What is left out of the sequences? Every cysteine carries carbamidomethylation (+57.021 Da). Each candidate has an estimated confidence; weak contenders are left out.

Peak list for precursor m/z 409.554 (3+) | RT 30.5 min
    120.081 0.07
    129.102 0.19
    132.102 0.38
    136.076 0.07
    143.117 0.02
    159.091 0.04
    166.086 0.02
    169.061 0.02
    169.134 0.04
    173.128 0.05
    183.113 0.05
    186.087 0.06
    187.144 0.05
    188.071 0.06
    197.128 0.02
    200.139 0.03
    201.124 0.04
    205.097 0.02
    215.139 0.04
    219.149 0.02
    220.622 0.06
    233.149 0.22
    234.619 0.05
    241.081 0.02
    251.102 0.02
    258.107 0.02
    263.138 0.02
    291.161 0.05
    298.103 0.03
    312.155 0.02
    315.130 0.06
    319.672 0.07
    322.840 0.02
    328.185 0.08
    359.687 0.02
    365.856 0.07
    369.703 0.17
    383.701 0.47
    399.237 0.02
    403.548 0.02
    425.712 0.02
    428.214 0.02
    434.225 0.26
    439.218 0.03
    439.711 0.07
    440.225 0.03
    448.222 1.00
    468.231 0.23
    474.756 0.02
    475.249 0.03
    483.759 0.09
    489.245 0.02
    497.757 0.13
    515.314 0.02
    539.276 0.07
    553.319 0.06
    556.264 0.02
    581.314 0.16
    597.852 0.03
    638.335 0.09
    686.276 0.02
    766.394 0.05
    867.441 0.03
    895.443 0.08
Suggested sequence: RSSHLGQEVTL
Estimated confidence: very high, 99%
Modified residues: none | Elemental formula: C51H87N17O18 | Explained intensity: 67% | Source protein: Aspartate--tRNA ligase, mitochondrial (DARS2, Q6PI48) | Position in protein: 58-68 | Taxon: Homo sapiens | Precursor neutral mass: 1225.640 Da
Ion assignments: 448.222 b8++, 383.701 b7++, 132.102 y1+, 468.231 b4+, 233.149 y2+, 581.314 b5+, 497.757 b9++, 638.335 b6+, 895.443 b8+, 539.276 b10-H2O++, 439.711 b8-NH3++, 319.672 b6++, 186.087 int. GQ, 553.319 a5+, 315.130 int. GQE, 234.619 b4++, 766.394 b7+, 173.128 int. VT-CO, 291.161 b5++, 183.113 int. VT-H2O, 215.139 y2-H2O+, 201.124 int. VT, 439.218 b8-H2O++, 867.441 a8+, 258.107 int. QE, 428.214 int. LGQE, 403.548 precursor-H2O+++, 489.245 b9-NH3++

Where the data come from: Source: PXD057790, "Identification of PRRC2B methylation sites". Sample: Homo sapiens. Sample details: strain: HEK 293T; extract: chymotrypsin digest. Digestion enzyme: chymotrypsin. The peptide ions were fragmented by HCD; the mass spectrometer was Q Exactive.